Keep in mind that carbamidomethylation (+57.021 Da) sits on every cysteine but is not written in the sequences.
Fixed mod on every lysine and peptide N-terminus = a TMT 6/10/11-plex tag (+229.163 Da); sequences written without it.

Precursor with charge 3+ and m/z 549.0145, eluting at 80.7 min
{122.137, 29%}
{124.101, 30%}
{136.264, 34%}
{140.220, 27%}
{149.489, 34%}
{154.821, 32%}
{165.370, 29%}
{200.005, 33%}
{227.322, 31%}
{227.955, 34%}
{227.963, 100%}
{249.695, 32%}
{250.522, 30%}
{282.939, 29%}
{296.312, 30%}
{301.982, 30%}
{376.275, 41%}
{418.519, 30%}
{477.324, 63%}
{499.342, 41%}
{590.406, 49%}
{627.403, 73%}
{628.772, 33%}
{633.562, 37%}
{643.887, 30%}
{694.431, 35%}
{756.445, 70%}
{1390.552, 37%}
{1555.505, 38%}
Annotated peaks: 376.28 [y1 +K], 477.32 [y2 +T], 590.41 [y3 +L], 499.34 [b3 +GVI], 627.40 [b4 +Q], 756.45 [b5 +E]
Top candidate: GVIQEVSLLTK (prob. 0.99)
Modified residues: only the fixed ones; Elemental formula: C69[13C]8H135N15[15N]2O21; Error: -0.7 ppm; Bond coverage: 6 of 10; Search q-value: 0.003; Protein match: Transmembrane emp24 domain-containing protein bai (bai, Q8SXY6); Species: Drosophila melanogaster; Measured neutral mass: 1644.022 Da; Stretches of unproven order: G1-I3, V6-L8

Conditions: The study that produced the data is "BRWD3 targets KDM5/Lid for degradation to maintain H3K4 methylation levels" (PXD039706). Material from Drosophila melanogaster was analysed. Conditions of this sample: material: embryos; time: 18-24 h after egg laying; extract: anti-HA immunoprecipitation; mixed conditions: BRWD3-HA IP and Oregon-R control IP, 3 replicates each. The digestion used trypsin. These are HCD spectra acquired on Orbitrap Fusion.